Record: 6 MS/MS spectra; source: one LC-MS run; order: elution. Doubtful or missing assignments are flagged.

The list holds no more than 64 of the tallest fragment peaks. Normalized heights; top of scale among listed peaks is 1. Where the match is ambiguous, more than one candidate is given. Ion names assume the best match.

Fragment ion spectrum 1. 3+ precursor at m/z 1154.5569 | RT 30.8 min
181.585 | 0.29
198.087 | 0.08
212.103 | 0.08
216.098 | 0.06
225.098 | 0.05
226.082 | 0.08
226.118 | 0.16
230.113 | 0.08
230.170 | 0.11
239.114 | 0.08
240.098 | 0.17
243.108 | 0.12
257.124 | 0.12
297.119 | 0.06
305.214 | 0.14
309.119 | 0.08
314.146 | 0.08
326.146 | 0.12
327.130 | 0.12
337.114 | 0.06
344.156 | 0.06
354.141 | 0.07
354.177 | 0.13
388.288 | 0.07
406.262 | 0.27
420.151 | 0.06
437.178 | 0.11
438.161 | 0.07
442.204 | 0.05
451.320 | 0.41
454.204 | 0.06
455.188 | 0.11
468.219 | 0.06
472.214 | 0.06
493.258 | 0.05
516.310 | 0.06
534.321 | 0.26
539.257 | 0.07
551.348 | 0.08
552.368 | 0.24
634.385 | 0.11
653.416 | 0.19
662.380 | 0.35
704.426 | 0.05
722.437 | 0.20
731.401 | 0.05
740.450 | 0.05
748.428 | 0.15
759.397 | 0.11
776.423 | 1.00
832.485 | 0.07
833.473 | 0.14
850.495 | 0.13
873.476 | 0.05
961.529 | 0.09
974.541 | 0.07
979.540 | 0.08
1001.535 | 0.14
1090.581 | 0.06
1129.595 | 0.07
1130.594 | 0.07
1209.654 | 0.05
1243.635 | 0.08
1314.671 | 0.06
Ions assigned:
  198.087 internal-NT-H2O
  212.103 internal-NP
  216.098 internal-NT
  226.118 internal-PQ
  230.113 internal-TQ
  243.108 internal-QN
  257.124 internal-QQ
  305.214 tag ion
  314.146 internal-QNA
  326.146 internal-QNT-H2O
  344.156 internal-QNT
  354.177 internal-PQQ
  406.262 b1
  442.204 internal-QQNA
  451.320 y1
  468.219 internal-QQNP
  472.214 internal-QQNT
  516.310 b2-H2O
  534.321 b2
  539.257 internal-PQQNA
  552.368 y2
  634.385 a3
  653.416 y3
  662.380 b3
  722.437 y4-H2O
  740.450 y4
  748.428 a4
  759.397 b4-NH3
  776.423 b4
  850.495 y5-H2O
  873.476 b5
  979.540 y6-NH3
  1001.535 b6
  1129.595 b7
  1130.594 b7 isotope
  1243.635 b8
  1314.671 b9
ID: [+304.2071]-TQQNPQQNAQQN[+0.9840]T[+79.9663]QQNTQQQSTTK[+304.2071] [20%]; alternatively [+304.2071]-TQQNPQQNAQQNT[+79.9663]QQN[+0.9840]TQQQSTTK[+304.2071] [15%]; alternatively [+304.2071]-TQQNPQQNAQQNTQQNT[+79.9663]QQQSTTK[+304.2071] at M+1 [10%]; alternatively [+304.2071]-TQQNPQQNAQQNTQQNTQQQS[+79.9663]TTK[+304.2071] at M+1 [10%]
Neutral mass: 3460.649 Da

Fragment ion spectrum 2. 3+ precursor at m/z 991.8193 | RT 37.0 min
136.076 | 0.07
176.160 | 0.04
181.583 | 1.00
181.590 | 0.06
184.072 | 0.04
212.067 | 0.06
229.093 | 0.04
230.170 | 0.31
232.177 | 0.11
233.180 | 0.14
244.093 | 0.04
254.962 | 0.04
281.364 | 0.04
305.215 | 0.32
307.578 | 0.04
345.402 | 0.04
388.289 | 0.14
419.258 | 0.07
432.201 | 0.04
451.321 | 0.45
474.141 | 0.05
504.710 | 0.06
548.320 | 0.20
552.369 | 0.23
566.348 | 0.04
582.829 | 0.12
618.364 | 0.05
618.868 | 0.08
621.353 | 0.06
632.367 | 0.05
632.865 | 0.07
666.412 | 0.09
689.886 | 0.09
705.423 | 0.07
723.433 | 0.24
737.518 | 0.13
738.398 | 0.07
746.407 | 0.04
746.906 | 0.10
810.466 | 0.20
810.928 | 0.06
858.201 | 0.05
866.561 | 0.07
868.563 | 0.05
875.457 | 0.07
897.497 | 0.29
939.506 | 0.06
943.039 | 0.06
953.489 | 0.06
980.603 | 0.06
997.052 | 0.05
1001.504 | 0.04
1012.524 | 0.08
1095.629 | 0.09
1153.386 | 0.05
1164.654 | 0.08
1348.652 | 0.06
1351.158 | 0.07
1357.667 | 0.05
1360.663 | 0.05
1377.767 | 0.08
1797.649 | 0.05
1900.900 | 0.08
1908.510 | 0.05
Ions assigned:
  305.215 tag ion
  451.321 y1
  548.320 b4²⁺
  552.369 y2
  582.829 b5-H3PO4²⁺
  632.367 b6-H3PO4²⁺
  632.865 b6-H3PO4²⁺ isotope
  666.412 y3
  705.423 y4-H2O
  723.433 y4
  737.518 b1
  746.407 b8-H3PO4²⁺
  746.906 b8-H3PO4²⁺ isotope
  810.466 y5
  810.928 b9-H3PO4²⁺
  866.561 b2
  897.497 y6
  980.603 b3
  1012.524 y7
  1095.629 b4
  1164.654 b5-H3PO4
  1377.767 b7-H3PO4
ID: [+304.2071]-K[+304.2071]ENDS[+79.9663]VNNEQNN[+0.9840]SSGNTK[+304.2071] at M+1 [85%]
Chemical formula: C99[13C]21H198N29[15N]6O49P
Intensity explained: 45%
Protein match: Uncharacterized protein (PF3D7_0521000, Q8I3Q2)
Neutral mass: 2972.436 Da (M+1 peak)

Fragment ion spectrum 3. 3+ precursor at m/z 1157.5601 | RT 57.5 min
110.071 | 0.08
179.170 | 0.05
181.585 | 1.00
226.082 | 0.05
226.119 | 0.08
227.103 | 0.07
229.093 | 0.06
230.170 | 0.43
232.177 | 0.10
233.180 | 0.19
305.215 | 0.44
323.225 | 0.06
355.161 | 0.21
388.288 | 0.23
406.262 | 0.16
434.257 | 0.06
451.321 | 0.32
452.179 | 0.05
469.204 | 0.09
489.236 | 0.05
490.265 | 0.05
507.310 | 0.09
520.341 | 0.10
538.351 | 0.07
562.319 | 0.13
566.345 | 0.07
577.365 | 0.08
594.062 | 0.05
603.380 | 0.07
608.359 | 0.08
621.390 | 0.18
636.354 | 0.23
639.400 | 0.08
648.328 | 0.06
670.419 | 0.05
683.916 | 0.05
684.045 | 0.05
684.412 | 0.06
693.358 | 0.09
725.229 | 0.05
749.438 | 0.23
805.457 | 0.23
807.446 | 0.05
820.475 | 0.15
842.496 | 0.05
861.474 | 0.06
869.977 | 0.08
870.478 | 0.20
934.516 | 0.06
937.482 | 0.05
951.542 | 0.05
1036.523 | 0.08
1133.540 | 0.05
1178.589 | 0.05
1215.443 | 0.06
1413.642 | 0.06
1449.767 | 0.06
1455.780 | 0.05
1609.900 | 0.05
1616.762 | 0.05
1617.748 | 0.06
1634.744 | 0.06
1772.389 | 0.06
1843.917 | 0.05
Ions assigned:
  305.215 tag ion
  355.161 internal-EPQ
  406.262 b1
  451.321 y1
  507.310 b2
  520.341 y2-H2O
  538.351 y2
  608.359 a3
  621.390 y3-H3PO4
  636.354 b3
  683.916 b7²⁺
  684.412 b7²⁺ isotope
  749.438 b4
  805.457 b9²⁺
  820.475 b5
  869.977 b10²⁺
  934.516 b6
  1036.523 y7-H3PO4
  1609.900 b9
  1634.744 y12-H3PO4
ID: [+304.2071]-TTELANK[+304.2071]QDEPQEEN[+0.9840]GNEDT[+79.9663]SK[+304.2071] [80%]; alternatively [+304.2071]-TTELANK[+304.2071]QDEPQ[+0.9840]EENGNEDT[+79.9663]SK[+304.2071] [5%]
Protein match: THUMP domain-containing protein (PF3D7_1249100, Q8I4U3)
Neutral mass: 3469.658 Da

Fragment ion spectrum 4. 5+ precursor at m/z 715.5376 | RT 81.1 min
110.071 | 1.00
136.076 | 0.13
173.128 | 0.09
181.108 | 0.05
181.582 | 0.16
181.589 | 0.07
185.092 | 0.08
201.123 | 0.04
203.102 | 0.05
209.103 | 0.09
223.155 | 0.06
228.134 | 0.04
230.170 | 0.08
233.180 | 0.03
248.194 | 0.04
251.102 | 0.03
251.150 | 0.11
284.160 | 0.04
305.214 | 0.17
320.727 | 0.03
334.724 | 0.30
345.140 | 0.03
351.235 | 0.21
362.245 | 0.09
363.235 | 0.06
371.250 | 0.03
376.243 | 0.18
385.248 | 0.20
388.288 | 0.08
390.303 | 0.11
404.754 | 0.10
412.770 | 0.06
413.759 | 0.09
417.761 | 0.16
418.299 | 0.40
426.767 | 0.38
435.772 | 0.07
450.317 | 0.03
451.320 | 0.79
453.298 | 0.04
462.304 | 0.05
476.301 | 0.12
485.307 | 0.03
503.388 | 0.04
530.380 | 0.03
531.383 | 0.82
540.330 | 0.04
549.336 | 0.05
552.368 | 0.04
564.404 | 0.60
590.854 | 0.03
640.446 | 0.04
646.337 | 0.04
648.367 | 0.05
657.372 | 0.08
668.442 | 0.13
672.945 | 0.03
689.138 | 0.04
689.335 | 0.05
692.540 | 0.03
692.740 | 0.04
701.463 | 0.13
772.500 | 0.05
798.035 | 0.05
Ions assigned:
  110.071 imm. H
  136.076 imm. Y
  173.128 internal-TV-CO
  181.108 internal-AH-CO
  185.092 internal-TT-H2O
  201.123 internal-TV
  203.102 internal-TT
  209.103 internal-AH
  223.155 internal-LH-CO
  228.134 internal-VQ
  251.102 internal-YS
  251.150 internal-LH
  305.214 tag ion
  334.724 b3²⁺
  351.235 y3²⁺
  376.243 b4-H2O²⁺
  385.248 b4²⁺
  390.303 a1
  418.299 b1
  426.767 b5-H2O²⁺
  435.772 b5²⁺
  451.320 y1
  476.301 b6-H2O²⁺
  485.307 b6²⁺
  503.388 a2
  531.383 b2
  540.330 b7-H2O²⁺
  549.336 b7²⁺
  564.404 y2
  590.854 b8-H3PO4²⁺
  640.446 a3
  646.337 y8²⁺
  648.367 b9-H3PO4²⁺
  668.442 b3
  701.463 y3
  772.500 y4
ID: [+304.2071]-ILHTTVQT[+79.9663]DYSSNRS[+79.9663]NC[+57.0215]ETEAHLK[+304.2071] at M+1 [10%]; alternatively [+304.2071]-ILHTTVQT[+79.9663]DYSS[+79.9663]NRSNC[+57.0215]ETEAHLK[+304.2071] at M+1 [10%]; alternatively [+304.2071]-ILHTT[+79.9663]VQTDYSSNRS[+79.9663]NC[+57.0215]ETEAHLK[+304.2071] at M+1 [10%]; alternatively [+304.2071]-ILHTT[+79.9663]VQTDYSS[+79.9663]NRSNC[+57.0215]ETEAHLK[+304.2071] at M+1 [10%]
The fragments leave the site open.
Neutral mass: 3572.652 Da (M+1 peak)

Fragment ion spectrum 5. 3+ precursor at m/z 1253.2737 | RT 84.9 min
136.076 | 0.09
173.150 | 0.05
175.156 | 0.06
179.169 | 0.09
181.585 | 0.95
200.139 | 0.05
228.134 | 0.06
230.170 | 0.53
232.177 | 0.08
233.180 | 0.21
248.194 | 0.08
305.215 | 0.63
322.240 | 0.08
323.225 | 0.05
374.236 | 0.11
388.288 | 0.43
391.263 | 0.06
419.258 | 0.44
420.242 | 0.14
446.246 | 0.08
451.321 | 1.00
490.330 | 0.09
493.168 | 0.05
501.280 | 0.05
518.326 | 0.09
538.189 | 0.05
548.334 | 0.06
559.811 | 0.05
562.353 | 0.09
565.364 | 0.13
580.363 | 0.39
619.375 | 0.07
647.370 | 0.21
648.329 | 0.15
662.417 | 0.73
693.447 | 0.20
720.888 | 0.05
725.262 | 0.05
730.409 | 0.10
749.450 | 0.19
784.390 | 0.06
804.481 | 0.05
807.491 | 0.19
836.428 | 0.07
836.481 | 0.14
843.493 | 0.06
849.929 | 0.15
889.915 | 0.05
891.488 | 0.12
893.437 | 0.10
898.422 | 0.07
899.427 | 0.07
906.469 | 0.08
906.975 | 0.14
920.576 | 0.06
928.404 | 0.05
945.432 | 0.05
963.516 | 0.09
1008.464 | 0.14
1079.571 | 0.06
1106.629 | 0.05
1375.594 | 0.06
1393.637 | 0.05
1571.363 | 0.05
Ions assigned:
  305.215 tag ion
  391.263 a1
  419.258 b1
  451.321 y1
  490.330 a2
  518.326 b2
  548.334 y2-NH3
  565.364 y2
  619.375 a3
  647.370 b3
  662.417 y3
  720.888 b7²⁺
  749.450 y4
  804.481 internal-K[+304.2071]EEL
  836.481 y5
  849.929 b9²⁺
  893.437 b5
  906.469 b10²⁺
  906.975 b10²⁺ isotope
  1008.464 b6
  1079.571 y7
ID: [+304.2071]-NVEMDDK[+304.2071]EELITNEQS[+79.9663]NNESSPNK[+304.2071] at M+1 [65%]; alternatively [+304.2071]-NVEMDDK[+304.2071]EELIT[+79.9663]NEQSNNESSPNK[+304.2071] at M+1 [25%]
The fragments leave the site open.
Protein match: NYN domain-containing protein, putative (PF3D7_0406500, C0H491)
Neutral mass: 3756.799 Da (M+1 peak)

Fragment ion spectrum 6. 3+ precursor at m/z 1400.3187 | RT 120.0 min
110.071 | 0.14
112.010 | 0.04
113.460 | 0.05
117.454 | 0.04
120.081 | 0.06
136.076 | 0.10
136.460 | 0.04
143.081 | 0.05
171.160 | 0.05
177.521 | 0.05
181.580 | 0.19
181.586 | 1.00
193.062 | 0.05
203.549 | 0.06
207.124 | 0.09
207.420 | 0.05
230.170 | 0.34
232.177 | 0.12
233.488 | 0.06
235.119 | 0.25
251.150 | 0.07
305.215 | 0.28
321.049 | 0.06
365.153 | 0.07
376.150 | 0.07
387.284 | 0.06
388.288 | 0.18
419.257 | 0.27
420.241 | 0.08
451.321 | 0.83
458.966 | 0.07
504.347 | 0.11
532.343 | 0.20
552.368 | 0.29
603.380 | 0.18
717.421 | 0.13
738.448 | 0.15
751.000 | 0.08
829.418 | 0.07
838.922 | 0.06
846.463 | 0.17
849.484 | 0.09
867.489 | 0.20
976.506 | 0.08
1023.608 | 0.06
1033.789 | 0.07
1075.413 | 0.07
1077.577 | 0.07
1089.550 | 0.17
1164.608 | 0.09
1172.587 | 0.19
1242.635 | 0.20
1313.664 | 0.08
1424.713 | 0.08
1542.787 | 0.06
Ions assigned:
  110.071 imm. H
  136.076 imm. Y
  143.081 internal-AA
  207.124 internal-PH-CO
  235.119 internal-PH
  251.150 internal-HL
  305.215 tag ion
  376.150 internal-PYD
  419.257 b1
  451.321 y1
  504.347 a2
  532.343 b2
  552.368 y2
  603.380 b3
  717.421 b4
  738.448 y3
  846.463 b5
  849.484 y4-H2O
  867.489 y4
  1089.550 b7
  1172.587 b8-H3PO4
  1242.635 y7
  1313.664 y8
  1424.713 y9-H2O
ID: [+304.2071]-NLANEENT[+79.9663]PT[+79.9663]APHLIENQYAAEAPYDEWTK[+304.2071] at M+1 [40%]; alternatively [+304.2071]-NLANEENT[+79.9663]PTAPHLIENQY[+79.9663]AAEAPYDEWTK[+304.2071] at M+1 [40%]
The fragments leave the site open.
Neutral mass: 4197.934 Da (M+1 peak)

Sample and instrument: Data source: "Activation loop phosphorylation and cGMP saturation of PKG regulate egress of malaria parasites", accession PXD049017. The sample comes from Plasmodium falciparum 3D7. The study examines how stimulation loop phosphorylation (T695) and cGMP binding regulate the Plasmodium falciparum cGMP-dependent protein kinase PKG during egress. Schizonts from a PKG-GFP control line and rapamycin-treated T695A and T695E mutant lines were synchronised with compound 2, released for 15 minutes, and profiled by TMTpro 18-plex phosphoproteomics. All conditions are mixed in each run. Saponin-lysed schizonts, urea extraction, LysC/trypsin digestion, TMTpro 18-plex labelling, SMOAC (TiO2 and Fe-NTA) phosphopeptide enrichment, high-pH reversed-phase fractionation; nanoLC on 50 cm EASY-Spray column, Orbitrap DDA with HCD MS2 and SPS MS3. Enzymatic digestion was performed using trypsin. The measurements used Orbitrap Eclipse as the mass spectrometer and HCD for fragmentation.